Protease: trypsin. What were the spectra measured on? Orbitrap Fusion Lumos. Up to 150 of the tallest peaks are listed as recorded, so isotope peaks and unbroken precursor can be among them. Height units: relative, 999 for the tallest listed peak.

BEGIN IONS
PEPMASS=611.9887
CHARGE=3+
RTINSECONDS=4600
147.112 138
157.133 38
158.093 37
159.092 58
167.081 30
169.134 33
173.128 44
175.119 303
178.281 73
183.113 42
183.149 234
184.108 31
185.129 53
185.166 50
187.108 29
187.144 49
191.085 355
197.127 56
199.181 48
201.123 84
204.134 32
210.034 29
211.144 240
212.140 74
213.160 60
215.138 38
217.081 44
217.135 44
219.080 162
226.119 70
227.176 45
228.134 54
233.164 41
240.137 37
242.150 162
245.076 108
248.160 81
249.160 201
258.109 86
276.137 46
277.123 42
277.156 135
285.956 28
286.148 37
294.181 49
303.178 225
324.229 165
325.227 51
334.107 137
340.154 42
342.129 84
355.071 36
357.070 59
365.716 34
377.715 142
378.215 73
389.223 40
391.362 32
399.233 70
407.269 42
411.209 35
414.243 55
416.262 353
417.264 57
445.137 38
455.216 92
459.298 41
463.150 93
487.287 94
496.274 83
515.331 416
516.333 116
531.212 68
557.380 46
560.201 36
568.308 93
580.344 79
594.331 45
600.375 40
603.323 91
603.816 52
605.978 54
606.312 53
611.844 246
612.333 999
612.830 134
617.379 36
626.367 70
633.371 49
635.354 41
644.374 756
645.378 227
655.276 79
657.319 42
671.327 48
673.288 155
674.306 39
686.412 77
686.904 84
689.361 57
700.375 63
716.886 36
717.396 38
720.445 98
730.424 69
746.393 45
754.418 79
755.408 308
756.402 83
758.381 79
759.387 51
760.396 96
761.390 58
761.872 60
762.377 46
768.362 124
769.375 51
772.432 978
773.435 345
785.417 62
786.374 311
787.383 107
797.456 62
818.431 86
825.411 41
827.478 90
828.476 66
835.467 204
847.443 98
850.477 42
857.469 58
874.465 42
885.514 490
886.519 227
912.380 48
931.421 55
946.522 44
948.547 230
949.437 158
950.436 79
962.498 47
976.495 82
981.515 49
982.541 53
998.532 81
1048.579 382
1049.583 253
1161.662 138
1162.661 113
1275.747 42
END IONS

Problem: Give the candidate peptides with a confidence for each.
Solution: SMDEPLLYLQQ[+0.9840]VLQR
Probability correct: 99%

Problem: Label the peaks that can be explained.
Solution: y1 at 175.119, y2 at 303.178, y3 at 416.262, y4 at 515.331, y5 at 644.374, y6 at 772.432, y7 at 885.514, y8 at 1048.579, y9 at 1161.662, b2 at 219.080, b3 at 334.107, b4 at 463.150, b5 at 560.201, b6 at 673.288, b7 at 786.374, b8 at 949.437, y1-NH3 at 158.093, y2-NH3 at 286.148, y3-NH3 at 399.233, y6-NH3 at 755.408, b4-H2O at 445.137, b6-H2O at 655.276, b7-H2O at 768.362, b8-H2O at 931.421, a2 at 191.085, a7 at 758.381, parent-H2O(3+) at 605.978, internal PL-CO at 183.149, internal VL-CO at 185.166, internal LL-CO at 199.181, internal PL at 211.144, internal VL at 213.160, internal DE-CO at 217.081, internal LL at 227.176, internal LQ at 242.150, internal DE at 245.076, internal LY-CO at 249.160, internal QQ[+0.9840] at 258.109, internal LY at 277.156, internal PLL at 324.229, internal DEP at 342.129, internal DEPL at 455.216, internal PLLYL at 600.375, y3 M+1 at 417.264, y4 M+1 at 516.333, parent-H2O(3+) M+1 at 606.312, y5 M+1 at 645.378, a7 M+1 at 759.387, y6 M+1 at 773.435, b7 M+1 at 787.383, y7 M+1 at 886.519, b8 M+1 at 950.436, y8 M+1 at 1049.583, y9 M+1 at 1162.661

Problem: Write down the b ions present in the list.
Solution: b2, b3, b4, b5, b6, b7 and b8.

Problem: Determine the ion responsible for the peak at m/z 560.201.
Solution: m/z 560.201 = b5; the first 5 residues (SMDEP), charge 1+.

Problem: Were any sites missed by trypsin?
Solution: It has none.